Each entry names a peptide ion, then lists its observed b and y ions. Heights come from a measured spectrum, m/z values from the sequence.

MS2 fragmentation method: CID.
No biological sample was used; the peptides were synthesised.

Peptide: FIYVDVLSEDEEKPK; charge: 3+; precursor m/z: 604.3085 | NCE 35
> 1439.658 1 b12
> 1310.615 1 b11
> 1288.627 1 y11
> 1181.573 1 b10
> 1074.531 1 y9
> 961.447 1 y8
> 937.503 1 b8
> 874.415 1 y7
> 850.471 1 b7
> 832.906 3 b14(2+)
> 832.425 3 y14(2+)
> 784.380 1 b13(2+)
> 775.883 100 y13(2+)
> 745.373 1 y6
> 737.387 1 b6
> 694.351 6 y12(2+)
> 644.817 2 y11(2+)
> 638.318 1 b5
> 630.346 1 y5
> 587.304 1 y10(2+)
> 537.769 1 y9(2+)
> 523.292 1 b4
> 501.303 1 y4
> 481.227 1 y8(2+)
> 437.711 1 y7(2+)
> 424.223 1 b3
> 373.190 1 y6(2+)
> 372.261 1 y3
> 315.676 1 y5(2+)
> 261.160 5 b2
> 251.155 1 y4(2+)
> 244.166 1 y2

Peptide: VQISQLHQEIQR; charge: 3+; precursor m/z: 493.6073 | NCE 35
> 923.506 1 y7
> 810.422 1 y6
> 806.452 1 b7
> 690.373 5 y11(2+)
> 673.363 1 y5
> 669.393 1 b6
> 626.344 100 y10(2+)
> 569.802 23 y9(2+)
> 556.309 1 b5
> 545.304 1 y4
> 526.286 1 y8(2+)
> 467.759 1 b8(2+)
> 462.257 2 y7(2+)
> 428.250 1 b4
> 416.262 1 y3
> 405.714 1 y6(2+)
> 403.730 1 b7(2+)
> 341.218 2 b3
> 337.185 1 y5(2+)
> 303.178 1 y2
> 228.134 12 b2
> 175.119 1 y1
> 152.092 1 y2(2+)

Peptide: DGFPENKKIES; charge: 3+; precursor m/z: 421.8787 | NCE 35
> 1029.536 1 b9
> 944.505 1 y8
> 916.452 1 b8
> 847.452 1 y7
> 788.357 1 b7
> 718.409 1 y6
> 660.262 1 b6
> 604.366 2 y5
> 579.793 4 b10(2+)
> 574.801 5 y10(2+)
> 546.290 20 y9(2+)
> 546.219 20 b5
> 515.272 2 b9(2+)
> 476.271 1 y4
> 472.756 100 y8(2+)
> 424.230 1 y7(2+)
> 417.177 1 b4
> 394.682 5 b7(2+)
> 359.708 2 y6(2+)
> 348.177 1 y3
> 320.124 5 b3
> 235.092 1 y2
> 173.056 2 b2